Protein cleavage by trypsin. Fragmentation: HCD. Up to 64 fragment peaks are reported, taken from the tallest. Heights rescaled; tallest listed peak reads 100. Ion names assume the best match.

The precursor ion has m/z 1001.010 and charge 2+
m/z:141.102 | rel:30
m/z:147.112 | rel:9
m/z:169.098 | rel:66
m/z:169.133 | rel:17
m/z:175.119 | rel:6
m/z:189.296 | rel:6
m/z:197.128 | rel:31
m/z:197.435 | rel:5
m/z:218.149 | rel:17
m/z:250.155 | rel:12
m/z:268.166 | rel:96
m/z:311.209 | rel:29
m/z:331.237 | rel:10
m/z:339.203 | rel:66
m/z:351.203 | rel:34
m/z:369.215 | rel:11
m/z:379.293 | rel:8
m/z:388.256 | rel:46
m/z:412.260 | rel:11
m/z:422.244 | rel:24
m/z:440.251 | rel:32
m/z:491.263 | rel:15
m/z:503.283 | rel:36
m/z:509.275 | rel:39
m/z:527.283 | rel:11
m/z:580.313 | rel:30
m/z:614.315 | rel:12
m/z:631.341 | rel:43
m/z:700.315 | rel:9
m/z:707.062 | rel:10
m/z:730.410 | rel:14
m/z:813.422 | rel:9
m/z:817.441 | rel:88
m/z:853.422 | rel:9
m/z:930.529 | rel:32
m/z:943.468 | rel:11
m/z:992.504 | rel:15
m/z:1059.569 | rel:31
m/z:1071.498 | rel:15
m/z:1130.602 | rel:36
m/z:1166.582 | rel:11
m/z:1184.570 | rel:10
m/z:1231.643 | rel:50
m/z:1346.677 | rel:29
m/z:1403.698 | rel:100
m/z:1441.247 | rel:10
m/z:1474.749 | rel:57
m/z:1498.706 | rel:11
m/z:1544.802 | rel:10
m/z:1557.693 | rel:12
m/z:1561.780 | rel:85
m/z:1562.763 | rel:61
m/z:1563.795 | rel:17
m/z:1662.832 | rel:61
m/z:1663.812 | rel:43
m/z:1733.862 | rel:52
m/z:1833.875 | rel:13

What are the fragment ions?
y1 at 147.112, y2 at 218.149, y3 at 331.237, y4 at 388.256, y5 at 503.283, y6 at 631.341, y7 at 730.410, y8 at 817.441, y9 at 930.529, y10 at 1059.569, y11 at 1130.602, y12 at 1231.643, y13 at 1346.677, y14 at 1403.698, y15 at 1474.749, y16 at 1561.780, y17 at 1662.832, y18 at 1733.862, b2 at 169.098, b3 at 268.166, b4 at 339.203, b5 at 440.251, b6 at 527.283, b12 at 1071.498, b13 at 1184.570, y6-NH3 at 614.315, b3-H2O at 250.155, b5-H2O at 422.244, b6-H2O at 509.275, b7-H2O at 580.313, b13-H2O at 1166.582, a2 at 141.102, a4 at 311.209, p-NH3++ at 992.504, int PV-CO at 169.133, int PV at 197.128, int PVAT at 369.215

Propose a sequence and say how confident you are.
APVATSAGDTAEISVQDGIAK, probability 99%

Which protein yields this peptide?
Uncharacterized protein (Bd0991, Q6MP73, Bdellovibrio bacteriovorus), residues 18 to 38.